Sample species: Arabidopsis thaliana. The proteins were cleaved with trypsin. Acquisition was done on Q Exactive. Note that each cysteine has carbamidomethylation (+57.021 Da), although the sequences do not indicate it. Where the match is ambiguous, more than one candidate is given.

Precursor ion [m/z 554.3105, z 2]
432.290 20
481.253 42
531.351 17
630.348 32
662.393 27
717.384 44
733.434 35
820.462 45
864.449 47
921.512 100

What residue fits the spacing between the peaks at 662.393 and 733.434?
The peaks are 71.041 apart, matching alanine (A) with residue mass 71.037.

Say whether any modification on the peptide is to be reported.
No, there is none to report.

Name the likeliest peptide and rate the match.
#1 SVTSAMVALTK | firm

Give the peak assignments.
y5 531.351; y6 662.393; y7 733.434; y8 820.462; y9 921.512

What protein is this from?
Uncharacterized protein At3g06530 (At3g06530, Q9C8Z4), residues 1926 to 1936 (other genes whose proteins hold it: 4).

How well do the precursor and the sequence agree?
Expected m/z 554.3075; deviation +5.3 ppm.